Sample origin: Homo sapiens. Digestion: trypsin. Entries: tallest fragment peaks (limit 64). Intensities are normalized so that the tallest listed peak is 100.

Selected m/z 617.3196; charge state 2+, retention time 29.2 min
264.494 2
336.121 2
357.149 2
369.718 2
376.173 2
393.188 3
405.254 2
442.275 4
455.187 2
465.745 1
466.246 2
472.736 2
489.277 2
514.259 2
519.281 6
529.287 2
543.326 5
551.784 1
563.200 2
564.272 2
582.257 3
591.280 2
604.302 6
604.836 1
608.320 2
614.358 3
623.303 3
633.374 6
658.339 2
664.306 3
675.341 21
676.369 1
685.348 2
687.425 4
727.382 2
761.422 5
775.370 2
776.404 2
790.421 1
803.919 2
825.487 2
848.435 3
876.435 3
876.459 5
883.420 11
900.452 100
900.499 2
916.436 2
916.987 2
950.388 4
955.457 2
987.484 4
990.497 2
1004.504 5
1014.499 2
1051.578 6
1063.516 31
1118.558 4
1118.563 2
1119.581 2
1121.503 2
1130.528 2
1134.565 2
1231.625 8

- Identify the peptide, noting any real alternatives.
  VAYPQADSNLR
Match probability: 0.99

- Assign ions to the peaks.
    489.277 y4
  604.302 y5
  675.341 y6
  900.452 y8
  1063.516 y9
  883.420 y8-NH3

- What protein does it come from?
  Nuclear pore complex protein Nup133 (NUP133, Q8WUM0), residues 788 to 798.

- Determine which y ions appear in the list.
  y4, y5, y6, y8 and y9.

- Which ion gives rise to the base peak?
  m/z 900.452 is labelled y8, which refers to the last 8 residues (PQADSNLR), charge 1+.

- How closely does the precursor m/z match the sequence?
  We calculate m/z 617.3148, so the error is +7.9 ppm.